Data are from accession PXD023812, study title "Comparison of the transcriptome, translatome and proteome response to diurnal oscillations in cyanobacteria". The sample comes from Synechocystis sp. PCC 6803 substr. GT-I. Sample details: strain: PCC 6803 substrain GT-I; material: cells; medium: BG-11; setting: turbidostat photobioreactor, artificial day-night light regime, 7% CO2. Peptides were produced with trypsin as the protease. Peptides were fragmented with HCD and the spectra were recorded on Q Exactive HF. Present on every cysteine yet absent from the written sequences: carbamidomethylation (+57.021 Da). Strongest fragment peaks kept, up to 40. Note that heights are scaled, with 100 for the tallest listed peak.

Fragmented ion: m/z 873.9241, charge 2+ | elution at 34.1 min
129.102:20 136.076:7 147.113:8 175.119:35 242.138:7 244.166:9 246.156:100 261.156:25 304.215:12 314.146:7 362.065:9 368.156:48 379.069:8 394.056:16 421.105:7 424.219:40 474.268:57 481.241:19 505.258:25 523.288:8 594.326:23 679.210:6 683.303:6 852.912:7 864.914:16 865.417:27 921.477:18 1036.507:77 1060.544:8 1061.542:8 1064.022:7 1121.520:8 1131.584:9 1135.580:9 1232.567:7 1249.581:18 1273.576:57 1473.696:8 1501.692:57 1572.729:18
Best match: [-17.0265]-QQQIQEYRTDVEAR
Estimated confidence: probable
Alternatives: none found
Mods: cyclisation to pyroglutamate on the N-terminus | Chemical formula: C73H115N23O27 | Monoisotopic mass: 1745.8333 Da | Mass error: +0.2 ppm | Intensity explained: 58% | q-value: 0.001 | Source protein: Sll0565 protein (sll0565, P74742) | Residues: 44-57 | Protein's organism: Synechocystis sp. | Neutral mass: 1745.834 Da | Order not fixed by the main ion series: Q1-Q3, Q5-E6, Y7-D10, V11-E12
Marked peaks:
136.076: Y immonium
175.119: y1
246.156: y2
368.156: b3
474.268: y4
481.241: b4
505.258: y8²⁺
864.914: prec-H2O²⁺
865.417: prec-NH3²⁺
1121.520: y9-NH3
1249.581: y10-NH3
1273.576: b10
1473.696: a12
1501.692: b12
1572.729: b13